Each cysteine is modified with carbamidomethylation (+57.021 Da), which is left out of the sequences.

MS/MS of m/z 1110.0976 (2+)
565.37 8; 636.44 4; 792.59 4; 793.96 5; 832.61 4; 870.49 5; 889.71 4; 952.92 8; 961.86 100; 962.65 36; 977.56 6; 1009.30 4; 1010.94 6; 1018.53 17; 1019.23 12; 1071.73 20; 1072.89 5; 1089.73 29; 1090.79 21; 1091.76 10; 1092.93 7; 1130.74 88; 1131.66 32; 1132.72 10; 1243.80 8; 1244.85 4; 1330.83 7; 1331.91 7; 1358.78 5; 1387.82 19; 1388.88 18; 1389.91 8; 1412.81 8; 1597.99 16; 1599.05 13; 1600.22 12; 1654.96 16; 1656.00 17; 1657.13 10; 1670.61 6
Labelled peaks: b6 = 565.37, y5 = 636.44, b9 = 832.61, y7 = 870.49, b10 = 889.71, y18++ = 961.86, y19-H2O++ = 1009.30, y19++ = 1018.53, b12-H2O = 1071.73, b12-H2O iso1 = 1072.89, b12 = 1089.73, b12 iso1 = 1090.79, y9 = 1130.74, y9 iso1 = 1131.66, y10 = 1243.80, y10 iso1 = 1244.85, y11 = 1330.83, y12 = 1387.82, y12 iso1 = 1388.88, y14 = 1597.99, y14 iso1 = 1599.05, y15 = 1654.96, y15 iso1 = 1656.00
Top candidate: IALPGLGPIGSIPYSFSTLCR, 0.99
Modifications: only the fixed ones
Cleavages seen: 10 of 20
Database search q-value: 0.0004
Observed mass: 2218.181 Da
Order not fixed by the main ion series: I1-A2, P4-L6, P8-I9, P13-Y14, S15-F16, S17-R21

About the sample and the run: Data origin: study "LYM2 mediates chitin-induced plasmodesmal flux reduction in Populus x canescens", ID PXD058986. Sample: Populus tremula x Populus alba. Conditions of this sample: strain: INRA 717-1B4; material: leaf; extract: chitin bead affinity pull-down, SDS-PAGE gel slice in-gel tryptic digest. The digesting enzyme was trypsin. Spectrometer: LTQ Orbitrap Velos. The fragment scans are low resolution (about ±0.5 m/z).